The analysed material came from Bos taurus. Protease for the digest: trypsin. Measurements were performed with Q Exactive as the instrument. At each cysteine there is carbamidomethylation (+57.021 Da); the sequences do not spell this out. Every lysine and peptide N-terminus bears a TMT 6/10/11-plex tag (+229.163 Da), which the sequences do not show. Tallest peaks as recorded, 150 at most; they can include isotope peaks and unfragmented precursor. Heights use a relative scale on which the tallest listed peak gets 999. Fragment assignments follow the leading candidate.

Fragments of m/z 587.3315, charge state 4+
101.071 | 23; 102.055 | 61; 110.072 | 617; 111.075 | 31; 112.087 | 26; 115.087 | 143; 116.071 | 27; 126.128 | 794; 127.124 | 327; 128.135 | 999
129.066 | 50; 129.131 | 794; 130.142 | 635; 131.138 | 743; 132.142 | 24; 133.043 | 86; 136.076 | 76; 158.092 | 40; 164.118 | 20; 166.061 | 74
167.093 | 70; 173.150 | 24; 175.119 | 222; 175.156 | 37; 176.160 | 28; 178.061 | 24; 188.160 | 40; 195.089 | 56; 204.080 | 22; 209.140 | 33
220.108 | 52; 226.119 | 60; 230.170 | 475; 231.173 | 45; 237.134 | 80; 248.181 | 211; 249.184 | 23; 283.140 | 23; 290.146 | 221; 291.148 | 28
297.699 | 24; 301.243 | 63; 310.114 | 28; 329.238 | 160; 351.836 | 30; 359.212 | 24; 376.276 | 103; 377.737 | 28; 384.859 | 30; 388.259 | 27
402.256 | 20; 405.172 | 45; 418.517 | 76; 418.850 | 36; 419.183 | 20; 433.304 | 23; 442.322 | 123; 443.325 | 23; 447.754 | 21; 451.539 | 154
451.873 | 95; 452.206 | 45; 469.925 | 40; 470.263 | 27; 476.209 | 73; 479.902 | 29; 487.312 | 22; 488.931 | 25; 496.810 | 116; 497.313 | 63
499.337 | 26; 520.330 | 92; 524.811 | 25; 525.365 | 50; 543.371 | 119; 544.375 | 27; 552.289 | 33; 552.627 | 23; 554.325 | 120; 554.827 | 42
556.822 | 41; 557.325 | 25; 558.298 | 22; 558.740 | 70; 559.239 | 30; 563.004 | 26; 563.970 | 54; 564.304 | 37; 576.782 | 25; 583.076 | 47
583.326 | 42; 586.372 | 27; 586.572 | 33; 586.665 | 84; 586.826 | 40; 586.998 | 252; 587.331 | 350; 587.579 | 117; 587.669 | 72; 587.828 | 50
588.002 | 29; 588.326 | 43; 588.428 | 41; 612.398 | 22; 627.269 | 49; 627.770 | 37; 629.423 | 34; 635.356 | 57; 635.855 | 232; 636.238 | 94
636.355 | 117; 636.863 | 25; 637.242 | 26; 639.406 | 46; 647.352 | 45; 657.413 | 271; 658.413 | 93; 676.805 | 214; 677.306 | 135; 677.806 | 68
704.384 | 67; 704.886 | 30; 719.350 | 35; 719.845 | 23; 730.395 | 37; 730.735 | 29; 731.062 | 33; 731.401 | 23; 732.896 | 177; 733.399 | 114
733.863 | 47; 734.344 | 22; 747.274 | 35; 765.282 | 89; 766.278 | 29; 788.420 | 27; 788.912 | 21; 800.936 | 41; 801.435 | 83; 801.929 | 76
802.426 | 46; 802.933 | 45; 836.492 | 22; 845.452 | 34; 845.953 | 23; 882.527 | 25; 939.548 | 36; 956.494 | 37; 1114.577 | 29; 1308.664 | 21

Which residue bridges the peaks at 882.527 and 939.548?
The gap equals 57.021 and corresponds to glycine (G), which has a residue mass of 57.021.

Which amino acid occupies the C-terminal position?
K = lysine.

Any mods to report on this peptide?
Negative.

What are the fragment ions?
376.28 [y1+]; 520.33 [y3+]; 635.36 [y4+]; 496.81 [y5++]; 554.33 [y6++]; 635.86 [y7++]; 704.38 [y8++]; 469.93 [y8+++]; 732.90 [y9++]; 488.93 [y9+++]; 845.45 [y11++]; 563.97 [y11+++]; 329.24 [b1+]; 442.32 [b2+]; 543.37 [b3+]; 657.41 [b4+]; 882.53 [b6+]; 939.55 [b7+]; 525.37 [b3-H2O+]; 639.41 [b4-H2O+]; 301.24 [a1+]; 583.08 [p-NH3++++]; 587.33 [p++++]; 167.09 [internal GH-CO]; 195.09 [internal GH]; 226.12 [internal PQ]; 283.14 [internal PQG]; 636.36 [internal YDK]; 101.07 [immonium Q]; 110.07 [immonium H]; 136.08 [immonium Y]; 230.17 [tag ion]; 126.13 [reporter]; 127.12 [reporter]; 128.14 [reporter]; 129.13 [reporter]; 130.14 [reporter]; 131.14 [reporter]; 111.08 [immonium H M+1]; 132.14 [reporter M+1]; 231.17 [tag ion M+1]; 443.33 [b2+ M+1]; 470.26 [y8+++ M+1]; 497.31 [y5++ M+1]; 544.38 [b3+ M+1]; 554.83 [y6++ M+1]; 564.30 [y11+++ M+1]; 583.33 [p-NH3++++ M+1]; 587.58 [p++++ M+1]; 587.83 [p++++ M+2]; 658.41 [b4+ M+1]; 704.89 [y8++ M+1]; 733.40 [y9++ M+1]; 845.95 [y11++ M+1]

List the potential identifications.
  VITNPQGHYDKDSGK (near certain, 99%)